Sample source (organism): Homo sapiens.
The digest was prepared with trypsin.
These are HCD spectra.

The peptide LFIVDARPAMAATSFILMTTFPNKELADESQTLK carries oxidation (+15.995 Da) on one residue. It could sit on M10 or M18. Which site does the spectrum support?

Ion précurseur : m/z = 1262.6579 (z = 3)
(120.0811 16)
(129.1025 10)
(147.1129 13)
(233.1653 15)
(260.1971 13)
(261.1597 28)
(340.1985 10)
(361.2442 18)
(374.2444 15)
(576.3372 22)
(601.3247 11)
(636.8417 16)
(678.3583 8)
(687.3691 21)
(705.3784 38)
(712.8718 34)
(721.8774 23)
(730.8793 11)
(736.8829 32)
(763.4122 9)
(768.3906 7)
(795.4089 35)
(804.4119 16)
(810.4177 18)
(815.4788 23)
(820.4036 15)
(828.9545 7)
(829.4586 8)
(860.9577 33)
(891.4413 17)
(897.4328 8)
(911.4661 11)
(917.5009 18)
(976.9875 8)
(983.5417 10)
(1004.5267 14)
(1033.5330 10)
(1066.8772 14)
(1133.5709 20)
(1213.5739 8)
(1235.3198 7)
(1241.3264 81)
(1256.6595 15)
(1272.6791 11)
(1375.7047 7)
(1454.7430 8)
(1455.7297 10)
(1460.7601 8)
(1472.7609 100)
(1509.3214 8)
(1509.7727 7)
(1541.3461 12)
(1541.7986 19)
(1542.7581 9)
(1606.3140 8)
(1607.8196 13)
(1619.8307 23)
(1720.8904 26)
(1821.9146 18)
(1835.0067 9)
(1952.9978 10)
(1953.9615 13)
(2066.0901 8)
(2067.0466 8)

The position is M10, as in LFIVDARPAM(ox)AATSFILMTTFPNKELADESQTLK. Placement on M10 fits b12(2+) at 636.8417, b15(2+) at 804.4119 and b17(2+) at 917.5009; placement on M18 does not.

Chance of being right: 0.99
Fragment assignments: [(120.0811, "immonium F"), (129.1025, "y1-18"), (147.1129, "y1"), (233.1653, "a2"), (260.1971, "y2"), (261.1597, "b2"), (340.1985, "int. PNK"), (361.2442, "y3"), (374.2444, "b3"), (576.3372, "y5"), (601.3247, "b11(2+)"), (636.8417, "b12(2+)"), (678.3583, "b13-18(2+)"), (687.3691, "b13(2+)"), (705.3784, "y6"), (721.8774, "b14-18(2+)"), (730.8793, "b14(2+)"), (736.8829, "y13(2+)"), (795.4089, "b15-18(2+)"), (804.4119, "b15(2+)"), (810.4177, "y14(2+)"), (815.4788, "b7"), (820.4036, "y7"), (860.9577, "b16(2+)"), (891.4413, "y8"), (911.4661, "y16(2+)"), (917.5009, "b17(2+)"), (976.9875, "y17(2+)"), (1004.5267, "y9"), (1133.5709, "y10"), (1241.3264, "p-64(3+)"), (1256.6595, "p-18(3+)"), (1272.6791, "b12"), (1375.7047, "y12"), (1454.7430, "y13-18"), (1455.7297, "y13-17"), (1460.7601, "b14"), (1472.7609, "y13"), (1607.8196, "b15"), (1619.8307, "y14"), (1821.9146, "y16"), (2066.0901, "b19")]